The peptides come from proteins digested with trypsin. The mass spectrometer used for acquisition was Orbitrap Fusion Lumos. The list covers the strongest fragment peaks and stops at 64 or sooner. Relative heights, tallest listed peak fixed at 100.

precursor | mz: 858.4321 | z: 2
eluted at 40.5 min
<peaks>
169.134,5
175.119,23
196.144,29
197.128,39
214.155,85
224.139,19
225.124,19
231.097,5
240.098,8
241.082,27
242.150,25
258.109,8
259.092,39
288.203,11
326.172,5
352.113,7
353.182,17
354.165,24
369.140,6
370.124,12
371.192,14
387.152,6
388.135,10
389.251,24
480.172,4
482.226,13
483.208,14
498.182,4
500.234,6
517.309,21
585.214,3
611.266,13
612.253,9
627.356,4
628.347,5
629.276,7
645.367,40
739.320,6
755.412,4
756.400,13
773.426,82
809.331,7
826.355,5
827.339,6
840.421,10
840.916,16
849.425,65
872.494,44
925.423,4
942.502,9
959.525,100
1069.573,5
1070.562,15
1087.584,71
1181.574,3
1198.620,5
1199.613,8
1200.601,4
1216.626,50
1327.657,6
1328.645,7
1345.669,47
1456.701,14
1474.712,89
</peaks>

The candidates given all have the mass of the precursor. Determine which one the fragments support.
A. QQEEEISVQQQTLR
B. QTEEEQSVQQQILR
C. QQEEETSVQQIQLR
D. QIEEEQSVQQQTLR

D = QIEEEQSVQQQTLR. Ion matches (b and y): 8 for A, 2 for B, 2 for C and 16 for D.

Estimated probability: 0.99
Peak assignments: y1 (175.119), a2 (214.155), b2-H2O (224.139), b2-NH3 (225.124), int EE-CO (231.097), int EQ-H2O (240.098), int EE-H2O (241.082), b2 (242.150), int EQ (258.109), int EE (259.092), y2 (288.203), b3-H2O (353.182), b3-NH3 (354.165), int EEQ-H2O (369.140), int EEE-H2O (370.124), b3 (371.192), int EEQ (387.152), int EEE (388.135), y3 (389.251), b4-H2O (482.226), b4-NH3 (483.208), b4 (500.234), y4 (517.309), b5-H2O (611.266), b5-NH3 (612.253), y5-H2O (627.356), y5-NH3 (628.347), b5 (629.276), y5 (645.367), b6-H2O (739.320), y6-H2O (755.412), y6-NH3 (756.400), y6 (773.426), b7-H2O (826.355), b7-NH3 (827.339), precursor-H2O++ (849.425), y7 (872.494), b8-H2O (925.423), y8-NH3 (942.502), y8 (959.525), y9-H2O (1069.573), y9-NH3 (1070.562), y9 (1087.584), y10-H2O (1198.620), y10 (1216.626), y11-H2O (1327.657), y11-NH3 (1328.645), y11 (1345.669), y12-H2O (1456.701), y12 (1474.712)